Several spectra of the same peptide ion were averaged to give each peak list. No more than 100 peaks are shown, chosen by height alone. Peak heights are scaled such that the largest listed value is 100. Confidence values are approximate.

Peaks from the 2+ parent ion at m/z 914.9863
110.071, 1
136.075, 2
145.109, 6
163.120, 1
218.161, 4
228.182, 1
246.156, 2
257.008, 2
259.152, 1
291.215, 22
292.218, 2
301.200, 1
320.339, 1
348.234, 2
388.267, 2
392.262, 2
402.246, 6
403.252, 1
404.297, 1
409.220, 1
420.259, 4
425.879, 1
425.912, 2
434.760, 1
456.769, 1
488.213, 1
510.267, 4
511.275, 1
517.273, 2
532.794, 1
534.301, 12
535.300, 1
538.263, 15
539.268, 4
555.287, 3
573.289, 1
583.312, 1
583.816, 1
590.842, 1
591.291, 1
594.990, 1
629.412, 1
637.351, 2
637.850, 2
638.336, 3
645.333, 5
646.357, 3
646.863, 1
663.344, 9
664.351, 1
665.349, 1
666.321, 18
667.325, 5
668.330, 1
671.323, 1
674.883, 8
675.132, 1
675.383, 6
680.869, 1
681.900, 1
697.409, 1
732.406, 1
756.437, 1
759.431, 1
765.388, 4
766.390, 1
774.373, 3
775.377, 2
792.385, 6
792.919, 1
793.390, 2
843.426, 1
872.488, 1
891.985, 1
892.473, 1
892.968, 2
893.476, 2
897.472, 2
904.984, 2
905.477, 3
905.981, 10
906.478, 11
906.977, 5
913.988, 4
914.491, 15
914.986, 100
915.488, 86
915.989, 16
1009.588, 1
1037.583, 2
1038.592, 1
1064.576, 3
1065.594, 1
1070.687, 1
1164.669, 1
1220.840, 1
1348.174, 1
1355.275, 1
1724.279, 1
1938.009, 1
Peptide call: [iTRAQ4plex]-TYEQVK[iTRAQ4plex]EENEK[iTRAQ4plex]
Confidence: 0.99
Share of listed intensity explained: 79% | Order taken from the database: none
Peak assignments: 136.075 is immonium Y, 145.109 is whole tag, 218.161 is a(1), 246.156 is b(1), 291.215 is y(1), 292.218 is y(1)+i, 402.246 is y(2)-H2O, 403.252 is y(2)-H2O+i, 409.220 is b(2), 420.259 is y(2), 510.267 is a(3), 511.275 is a(3)+i, 517.273 is y(3)-NH3, 532.794 is y(6)(2+), 534.301 is y(3), 535.300 is y(3)+i, 538.263 is b(3), 539.268 is b(3)+i, 637.351 is y(8)-H2O(2+), 637.850 is y(8)-NH3(2+), 645.333 is y(4)-H2O, 646.357 is y(8)(2+), 646.863 is y(8)(2+)+i, 663.344 is y(4), 664.351 is y(4)+i, 666.321 is b(4), 667.325 is b(4)+i, 668.330 is b(4)+2i, 765.388 is b(5), 766.390 is b(5)+i, 774.373 is y(5)-H2O, 775.377 is y(5)-H2O+i, 792.385 is y(5), 793.390 is y(5)+i, 905.981 is parent-H2O(2+), 906.478 is parent-H2O(2+)+i, 906.977 is parent-H2O(2+)+2i, 914.986 is parent(2+), 915.488 is parent(2+)+i, 915.989 is parent(2+)+2i, 1009.588 is a(6), 1037.583 is b(6), 1038.592 is b(6)+i, 1064.576 is y(6), 1065.594 is y(6)+i

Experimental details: The sample comes from Plasmodium falciparum. Fragmentation by HCD.